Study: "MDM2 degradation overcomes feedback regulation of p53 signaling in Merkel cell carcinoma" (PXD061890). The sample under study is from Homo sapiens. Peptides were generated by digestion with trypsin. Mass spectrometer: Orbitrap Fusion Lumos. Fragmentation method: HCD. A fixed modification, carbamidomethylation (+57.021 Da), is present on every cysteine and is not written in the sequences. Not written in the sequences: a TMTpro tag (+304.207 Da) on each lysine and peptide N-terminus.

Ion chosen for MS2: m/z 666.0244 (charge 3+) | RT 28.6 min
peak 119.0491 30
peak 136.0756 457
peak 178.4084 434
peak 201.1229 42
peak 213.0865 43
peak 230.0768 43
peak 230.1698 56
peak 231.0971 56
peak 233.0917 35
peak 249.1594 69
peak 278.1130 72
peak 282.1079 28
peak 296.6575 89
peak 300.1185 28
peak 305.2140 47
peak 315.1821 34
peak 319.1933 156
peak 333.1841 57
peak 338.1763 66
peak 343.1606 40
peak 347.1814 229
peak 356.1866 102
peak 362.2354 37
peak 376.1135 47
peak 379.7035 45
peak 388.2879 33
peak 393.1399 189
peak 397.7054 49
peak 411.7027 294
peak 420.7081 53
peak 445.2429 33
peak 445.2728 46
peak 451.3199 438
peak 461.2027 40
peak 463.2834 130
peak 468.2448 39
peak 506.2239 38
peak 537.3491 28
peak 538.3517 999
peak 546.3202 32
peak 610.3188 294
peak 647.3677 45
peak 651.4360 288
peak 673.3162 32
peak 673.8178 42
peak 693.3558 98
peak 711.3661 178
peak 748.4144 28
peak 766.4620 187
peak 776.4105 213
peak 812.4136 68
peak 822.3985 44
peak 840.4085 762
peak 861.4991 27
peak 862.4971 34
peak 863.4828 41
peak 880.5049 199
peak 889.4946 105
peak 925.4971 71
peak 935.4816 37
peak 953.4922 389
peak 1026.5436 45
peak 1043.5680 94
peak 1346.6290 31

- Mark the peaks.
  136.0756 imm Y | 201.1229 int LS | 213.0865 int TE-18 | 230.0768 int ND | 231.0971 int TE | 278.1130 int YN | 305.2140 intact tag | 343.1606 int NDL | 362.2354 b1 | 393.1399 int YND | 445.2728 b2-18 | 451.3199 y1 | 463.2834 b2 | 506.2239 int IYND | 538.3517 y2 | 546.3202 b3-64 | 610.3188 b3 | 647.3677 b4-64 | 651.4360 y3 | 693.3558 b4-18 | 711.3661 b4 | 766.4620 y4 | 776.4105 b5-64 | 812.4136 a5 | 822.3985 b5-18 | 840.4085 b5 | 862.4971 y5-18 | 863.4828 y5-17 | 880.5049 y5 | 889.4946 b6-64 | 925.4971 a6 | 935.4816 b6-18 | 953.4922 b6 | 1026.5436 y6-17 | 1043.5680 y6

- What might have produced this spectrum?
  GTM(ox)TEIYNDLSK (prob. 0.99)

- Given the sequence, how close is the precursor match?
  The calculated m/z is 666.0233, so the error is +1.7 ppm.

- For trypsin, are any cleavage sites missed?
  The peptide contains none.